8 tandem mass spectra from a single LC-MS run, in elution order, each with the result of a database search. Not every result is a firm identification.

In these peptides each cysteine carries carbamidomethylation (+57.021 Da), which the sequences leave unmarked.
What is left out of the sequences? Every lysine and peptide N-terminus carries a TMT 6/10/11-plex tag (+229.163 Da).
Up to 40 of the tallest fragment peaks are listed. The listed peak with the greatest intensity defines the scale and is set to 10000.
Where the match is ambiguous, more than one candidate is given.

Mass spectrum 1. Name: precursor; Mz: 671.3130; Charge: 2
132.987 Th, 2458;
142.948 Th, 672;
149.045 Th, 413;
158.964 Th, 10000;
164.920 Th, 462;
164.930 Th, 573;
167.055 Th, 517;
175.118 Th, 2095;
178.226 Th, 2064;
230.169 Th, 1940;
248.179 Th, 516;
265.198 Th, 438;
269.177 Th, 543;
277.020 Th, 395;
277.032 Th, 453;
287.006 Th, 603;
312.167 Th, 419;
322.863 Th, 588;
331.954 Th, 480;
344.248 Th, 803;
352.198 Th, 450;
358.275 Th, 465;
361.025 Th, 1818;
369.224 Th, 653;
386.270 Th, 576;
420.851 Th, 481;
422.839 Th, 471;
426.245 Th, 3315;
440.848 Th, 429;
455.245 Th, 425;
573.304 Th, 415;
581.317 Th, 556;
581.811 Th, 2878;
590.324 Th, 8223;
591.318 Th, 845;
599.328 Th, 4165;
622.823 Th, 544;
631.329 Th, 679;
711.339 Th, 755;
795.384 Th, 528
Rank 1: RM(+15.99)S(+79.97)SEGPPR - 55%; or RM(+15.99)SS(+79.97)EGPPR - 45%
Peak assignments, assuming the first:
mz,ion
175.118,y1
230.169,cleaved tag
352.198,y3-NH3
358.275,a1
369.224,y3
386.270,b1
426.245,y4
711.339,y7-H3PO4

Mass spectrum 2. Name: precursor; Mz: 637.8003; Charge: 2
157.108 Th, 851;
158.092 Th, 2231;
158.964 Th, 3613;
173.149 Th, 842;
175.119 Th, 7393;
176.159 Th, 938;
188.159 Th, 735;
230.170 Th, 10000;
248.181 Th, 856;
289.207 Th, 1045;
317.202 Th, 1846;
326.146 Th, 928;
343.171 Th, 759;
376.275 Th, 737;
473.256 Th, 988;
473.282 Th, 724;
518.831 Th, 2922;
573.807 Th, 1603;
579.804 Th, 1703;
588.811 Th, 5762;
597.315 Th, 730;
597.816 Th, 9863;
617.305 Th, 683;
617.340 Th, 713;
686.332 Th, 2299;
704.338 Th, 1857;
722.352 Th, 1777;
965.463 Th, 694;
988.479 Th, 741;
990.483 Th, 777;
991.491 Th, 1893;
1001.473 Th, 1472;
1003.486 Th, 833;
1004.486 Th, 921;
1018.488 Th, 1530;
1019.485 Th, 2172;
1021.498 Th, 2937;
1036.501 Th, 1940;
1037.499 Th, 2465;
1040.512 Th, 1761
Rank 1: SSS(+79.97)SGSLNAR - 40%; or SS(+79.97)SSGSLNAR - 30%; or SSSS(+79.97)GSLNAR - 25%
Peak assignments, assuming the first:
mz,ion
157.108,y1-H2O
158.092,y1-NH3
175.119,y1
230.170,cleaved tag
289.207,a1
317.202,b1
343.171,y3-NH3
473.256,b3-H3PO4
473.282,y4
588.811,precursor-H3PO4 2+
617.305,b5-H3PO4
617.340,y6
704.338,b6-H3PO4

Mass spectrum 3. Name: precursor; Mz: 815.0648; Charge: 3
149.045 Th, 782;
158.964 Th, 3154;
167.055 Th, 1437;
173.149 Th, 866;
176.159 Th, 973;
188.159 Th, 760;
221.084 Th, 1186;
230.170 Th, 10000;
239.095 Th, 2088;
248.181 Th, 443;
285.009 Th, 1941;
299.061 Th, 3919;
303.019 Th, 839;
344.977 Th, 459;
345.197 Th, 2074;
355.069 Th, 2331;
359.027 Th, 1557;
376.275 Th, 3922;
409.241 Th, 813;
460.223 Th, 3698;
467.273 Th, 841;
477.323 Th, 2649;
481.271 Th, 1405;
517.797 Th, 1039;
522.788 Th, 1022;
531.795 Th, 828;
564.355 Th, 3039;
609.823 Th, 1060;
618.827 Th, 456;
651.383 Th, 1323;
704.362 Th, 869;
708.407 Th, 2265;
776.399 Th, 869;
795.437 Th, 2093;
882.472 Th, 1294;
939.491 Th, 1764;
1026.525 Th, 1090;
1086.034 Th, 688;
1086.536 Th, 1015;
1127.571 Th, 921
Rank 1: DDKGSTSS(+79.97)TSGSSGSSTK - 35%; or DDKGST(+79.97)SSTSGSSGSSTK - 25%; or DDKGSTS(+79.97)STSGSSGSSTK - 25%
Peak assignments, assuming the first:
mz,ion
230.170,cleaved tag
345.197,b1
376.275,y1
409.241,b3 2+
460.223,b2
477.323,y2
481.271,b5 2+
522.788,b6-H2O 2+
531.795,b6 2+
564.355,y3
609.823,b8-H3PO4 2+
651.383,y4
708.407,y5
795.437,y6
882.472,y7
939.491,y8
1026.525,y9
1127.571,y10

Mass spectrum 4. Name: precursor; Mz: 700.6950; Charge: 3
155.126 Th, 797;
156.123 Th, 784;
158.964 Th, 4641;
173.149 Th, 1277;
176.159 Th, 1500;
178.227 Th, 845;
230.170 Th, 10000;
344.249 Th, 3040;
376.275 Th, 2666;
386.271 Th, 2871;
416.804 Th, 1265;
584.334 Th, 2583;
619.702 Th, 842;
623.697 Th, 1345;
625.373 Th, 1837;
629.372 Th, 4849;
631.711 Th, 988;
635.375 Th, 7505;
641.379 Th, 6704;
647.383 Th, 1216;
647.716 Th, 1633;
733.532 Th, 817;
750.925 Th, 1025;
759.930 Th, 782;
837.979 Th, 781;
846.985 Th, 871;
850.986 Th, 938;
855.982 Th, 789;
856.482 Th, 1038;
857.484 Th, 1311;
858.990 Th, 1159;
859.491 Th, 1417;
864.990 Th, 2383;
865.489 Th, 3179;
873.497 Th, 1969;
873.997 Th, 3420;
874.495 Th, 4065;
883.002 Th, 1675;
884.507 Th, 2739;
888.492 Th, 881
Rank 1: RES(+79.97)ASSSSS(+79.97)VKK - 15%; or RES(+79.97)ASS(+79.97)SSSVKK - 15%; or RES(+79.97)AS(+79.97)SSSSVKK - 10%; or RES(+79.97)ASSS(+79.97)SSVKK - 10%
Peak assignments, assuming the first:
mz,ion
230.170,cleaved tag
376.275,y1
386.271,b1
416.804,y3 2+
584.334,b3-H3PO4
625.373,y8-H3PO4 2+
733.532,y2

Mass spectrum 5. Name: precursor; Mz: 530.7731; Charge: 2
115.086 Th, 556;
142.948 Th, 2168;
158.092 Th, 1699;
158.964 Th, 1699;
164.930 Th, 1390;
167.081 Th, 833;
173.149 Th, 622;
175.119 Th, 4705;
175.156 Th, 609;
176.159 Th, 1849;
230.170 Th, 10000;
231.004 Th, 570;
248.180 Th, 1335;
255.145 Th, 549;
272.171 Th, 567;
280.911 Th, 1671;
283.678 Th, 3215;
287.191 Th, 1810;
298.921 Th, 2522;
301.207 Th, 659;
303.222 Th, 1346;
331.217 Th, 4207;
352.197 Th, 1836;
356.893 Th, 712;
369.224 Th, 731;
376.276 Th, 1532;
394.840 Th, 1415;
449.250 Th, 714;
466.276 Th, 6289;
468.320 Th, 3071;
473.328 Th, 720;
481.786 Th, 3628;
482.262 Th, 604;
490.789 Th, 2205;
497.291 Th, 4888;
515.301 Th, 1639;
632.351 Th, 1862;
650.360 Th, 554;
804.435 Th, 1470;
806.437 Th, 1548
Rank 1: TPS(+79.97)PPPR - 98%
Calculated monoisotopic mass: 1059.5317 Da | Cleavages seen: 5 of 6
Peak assignments:
mz,ion
158.092,y1-NH3
175.119,y1
230.170,cleaved tag
255.145,y2-NH3
272.171,y2
303.222,a1
331.217,b1
352.197,y3-NH3
369.224,y3
449.250,y4-NH3
466.276,y4
481.786,precursor-H3PO4 2+
497.291,b3-H3PO4
632.351,y6-H3PO4

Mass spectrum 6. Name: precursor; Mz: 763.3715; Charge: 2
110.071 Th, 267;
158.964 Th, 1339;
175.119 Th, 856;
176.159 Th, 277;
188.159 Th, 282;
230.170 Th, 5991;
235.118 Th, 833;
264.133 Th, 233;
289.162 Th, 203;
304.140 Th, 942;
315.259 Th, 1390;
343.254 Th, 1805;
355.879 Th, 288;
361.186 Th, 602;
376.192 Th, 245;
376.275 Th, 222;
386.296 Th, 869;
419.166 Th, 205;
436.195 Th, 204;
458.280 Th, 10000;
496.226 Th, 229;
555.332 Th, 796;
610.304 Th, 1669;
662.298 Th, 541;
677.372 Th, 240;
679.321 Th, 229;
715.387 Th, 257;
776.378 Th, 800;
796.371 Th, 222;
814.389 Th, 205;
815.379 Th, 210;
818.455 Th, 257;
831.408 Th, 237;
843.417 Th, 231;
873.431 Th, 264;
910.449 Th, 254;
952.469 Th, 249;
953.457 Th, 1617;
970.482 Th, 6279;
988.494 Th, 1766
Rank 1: LDPPPS(+79.97)PHSNR - 99%
Calculated monoisotopic mass: 1524.7289 Da | Cleavages seen: 7 of 10
Peak assignments:
mz,ion
110.071,imm H
175.119,y1
230.170,cleaved tag
235.118,internal PH
289.162,y2
315.259,a1
343.254,b1
376.192,y3
436.195,internal PHSN
458.280,b2
496.226,y4-NH3
555.332,b3
610.304,y5
679.321,y6-H3PO4
776.378,y7-H3PO4
818.455,b6-H3PO4
873.431,y8-H3PO4
970.482,y9-H3PO4

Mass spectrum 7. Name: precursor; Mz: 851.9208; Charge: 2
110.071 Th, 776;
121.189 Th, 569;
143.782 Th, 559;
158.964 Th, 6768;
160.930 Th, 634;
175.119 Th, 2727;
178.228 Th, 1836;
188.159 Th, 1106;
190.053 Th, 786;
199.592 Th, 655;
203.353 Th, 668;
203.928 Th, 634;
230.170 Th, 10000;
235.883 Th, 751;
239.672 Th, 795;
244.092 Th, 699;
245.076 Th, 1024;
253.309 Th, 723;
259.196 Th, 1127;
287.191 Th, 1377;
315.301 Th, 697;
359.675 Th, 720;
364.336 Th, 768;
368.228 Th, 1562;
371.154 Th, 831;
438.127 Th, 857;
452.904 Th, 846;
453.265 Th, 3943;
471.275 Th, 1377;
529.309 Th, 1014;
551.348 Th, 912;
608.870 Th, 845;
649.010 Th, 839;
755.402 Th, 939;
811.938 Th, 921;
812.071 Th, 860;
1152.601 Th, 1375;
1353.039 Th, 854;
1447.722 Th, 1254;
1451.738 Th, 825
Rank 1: GPS(+79.97)PAAASPEGSPLR - 75%; or GPSPAAAS(+79.97)PEGSPLR - 15%
Peak assignments, assuming the first:
mz,ion
175.119,y1
230.170,cleaved tag
259.196,a1
287.191,b1
368.228,y3-NH3
371.154,internal SPEG
453.265,b3-H3PO4
529.309,y5
755.402,y7
1152.601,y12

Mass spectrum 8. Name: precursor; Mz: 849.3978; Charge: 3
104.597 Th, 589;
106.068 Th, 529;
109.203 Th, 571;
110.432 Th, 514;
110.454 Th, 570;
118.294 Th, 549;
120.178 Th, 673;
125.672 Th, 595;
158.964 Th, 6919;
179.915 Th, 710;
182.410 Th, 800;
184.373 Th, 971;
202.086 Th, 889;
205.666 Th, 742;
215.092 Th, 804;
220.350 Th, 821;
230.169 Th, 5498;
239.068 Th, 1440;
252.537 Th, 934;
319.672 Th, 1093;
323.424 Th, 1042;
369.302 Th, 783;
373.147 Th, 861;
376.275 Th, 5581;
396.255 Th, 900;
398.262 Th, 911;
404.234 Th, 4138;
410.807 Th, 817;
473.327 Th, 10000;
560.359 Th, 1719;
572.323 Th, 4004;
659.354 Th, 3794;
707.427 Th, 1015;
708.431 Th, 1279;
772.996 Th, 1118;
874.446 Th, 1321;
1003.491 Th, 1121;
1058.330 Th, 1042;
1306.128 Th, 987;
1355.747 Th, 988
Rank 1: SSPASSQEGS(+79.97)PSGDQQFSPK - 85%; or SSPASSQEGSPS(+79.97)GDQQFSPK - 5%
Calculated monoisotopic mass: 2545.1739 Da | Cleavages seen: 9 of 19
Peak assignments, assuming the first:
mz,ion
230.169,cleaved tag
376.275,y1
404.234,b2
473.327,y2
560.359,y3
572.323,b4
659.354,b5
707.427,y4
874.446,b7
1003.491,b8

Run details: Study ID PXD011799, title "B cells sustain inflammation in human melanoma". The sample originates from Homo sapiens. Conditions of this sample: material: EBV-immortalized B cells (peripheral blood and tumor-associated); extract: TiO2 phosphopeptide enrichment; fraction: 9. Digestion: trypsin. Run on Orbitrap Fusion Lumos, fragmented with HCD.